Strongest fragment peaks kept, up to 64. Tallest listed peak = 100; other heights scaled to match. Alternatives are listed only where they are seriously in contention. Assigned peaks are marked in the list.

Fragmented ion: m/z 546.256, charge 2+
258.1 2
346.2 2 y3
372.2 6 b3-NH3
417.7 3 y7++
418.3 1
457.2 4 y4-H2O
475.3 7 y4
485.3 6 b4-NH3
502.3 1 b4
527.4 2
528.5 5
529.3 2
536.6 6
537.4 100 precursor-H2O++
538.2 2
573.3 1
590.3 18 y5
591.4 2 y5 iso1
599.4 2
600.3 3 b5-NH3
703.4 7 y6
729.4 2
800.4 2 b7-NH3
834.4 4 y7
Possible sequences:
1. QEMLDEAQK (very high)
Matched intensity: 87%; Bond coverage: 5 of 8; Protein match: DNA-directed RNA polymerase subunit beta' (rpoC, A0A1M5ZRN0); Position in protein: 669-677; Protein's organism: Butyrivibrio fibrisolvens

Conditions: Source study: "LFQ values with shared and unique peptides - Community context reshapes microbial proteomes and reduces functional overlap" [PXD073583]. Cell pellets sonicated, proteins separated by SDS-PAGE with in-gel digestion, or S-Trap plus basic pH reversed-phase fractionation for pairwise pellets; supernatants enriched with StrataClean beads then gel. C18 nanoLC, CID data-dependent MS/MS on LTQ Orbitrap, Velos Pro or Elite. The sample: medium: YCFA medium. The proteins were cleaved with trypsin. For these spectra the fragmentation method was CID. Fragment tolerance: 0.5 m/z.